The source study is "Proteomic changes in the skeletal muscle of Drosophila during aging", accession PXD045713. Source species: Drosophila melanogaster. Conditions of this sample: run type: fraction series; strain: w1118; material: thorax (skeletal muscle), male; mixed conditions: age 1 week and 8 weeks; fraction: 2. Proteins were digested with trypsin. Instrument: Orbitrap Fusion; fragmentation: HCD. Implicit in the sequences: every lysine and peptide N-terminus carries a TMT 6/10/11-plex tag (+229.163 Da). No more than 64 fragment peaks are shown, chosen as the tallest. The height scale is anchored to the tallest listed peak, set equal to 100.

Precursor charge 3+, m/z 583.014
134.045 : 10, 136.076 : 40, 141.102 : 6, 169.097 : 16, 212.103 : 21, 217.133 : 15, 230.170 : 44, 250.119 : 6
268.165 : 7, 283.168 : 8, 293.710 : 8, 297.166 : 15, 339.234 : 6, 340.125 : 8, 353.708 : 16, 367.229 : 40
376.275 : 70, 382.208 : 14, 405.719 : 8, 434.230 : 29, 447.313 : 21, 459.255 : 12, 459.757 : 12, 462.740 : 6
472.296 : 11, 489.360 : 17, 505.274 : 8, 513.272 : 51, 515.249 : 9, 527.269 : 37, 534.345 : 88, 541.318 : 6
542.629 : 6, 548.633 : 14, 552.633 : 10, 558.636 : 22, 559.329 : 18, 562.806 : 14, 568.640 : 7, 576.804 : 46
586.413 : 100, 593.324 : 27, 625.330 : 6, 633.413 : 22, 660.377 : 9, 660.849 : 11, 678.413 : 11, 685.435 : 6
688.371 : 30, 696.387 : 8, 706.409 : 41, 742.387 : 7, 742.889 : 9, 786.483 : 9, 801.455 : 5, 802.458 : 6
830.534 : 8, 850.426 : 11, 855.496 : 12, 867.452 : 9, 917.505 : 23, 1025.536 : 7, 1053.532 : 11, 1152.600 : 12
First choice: HPELPNPFPLK
Match confidence: 99%
Mods: only the fixed ones
Calculated mass: 1746.0234 Da
Explained intensity: 38%
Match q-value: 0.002
From protein: Tequila, isoform G (teq, Q9VSU2)
Taxon: Drosophila melanogaster
Precursor neutral mass: 1746.020 Da
Residues whose order the peaks leave open: P2-E3, P5-N6, P7-F8
Explained peaks:
134.045 : 10 unknown, 136.076 : 40 unknown, 141.102 : 6 unknown, 169.097 : 16 unknown, 212.103 : 21 unknown, 217.133 : 15 unknown, 230.170 : 44 intact tag, 250.119 : 6 unknown
268.165 : 7 unknown, 283.168 : 8 unknown, 293.710 : 8 y3²⁺, 297.166 : 15 b3²⁺, 339.234 : 6 a1, 340.125 : 8 unknown, 353.708 : 16 b4²⁺, 367.229 : 40 b1
376.275 : 70 y1, 382.208 : 14 unknown, 405.719 : 8 unknown, 434.230 : 29 unknown, 447.313 : 21 unknown, 459.255 : 12 b6²⁺, 459.757 : 12 b6²⁺ 13C, 462.740 : 6 unknown
472.296 : 11 unknown, 489.360 : 17 y2, 505.274 : 8 unknown, 513.272 : 51 unknown, 515.249 : 9 unknown, 527.269 : 37 unknown, 534.345 : 88 unknown, 541.318 : 6 unknown
542.629 : 6 unknown, 548.633 : 14 unknown, 552.633 : 10 unknown, 558.636 : 22 unknown, 559.329 : 18 unknown, 562.806 : 14 unknown, 568.640 : 7 unknown, 576.804 : 46 unknown
586.413 : 100 y3, 593.324 : 27 b3, 625.330 : 6 unknown, 633.413 : 22 unknown, 660.377 : 9 unknown, 660.849 : 11 unknown, 678.413 : 11 a4, 685.435 : 6 unknown
688.371 : 30 unknown, 696.387 : 8 unknown, 706.409 : 41 b4, 742.387 : 7 unknown, 742.889 : 9 unknown, 786.483 : 9 unknown, 801.455 : 5 unknown, 802.458 : 6 unknown
830.534 : 8 y5, 850.426 : 11 unknown, 855.496 : 12 unknown, 867.452 : 9 unknown, 917.505 : 23 b6, 1025.536 : 7 unknown, 1053.532 : 11 unknown, 1152.600 : 12 unknown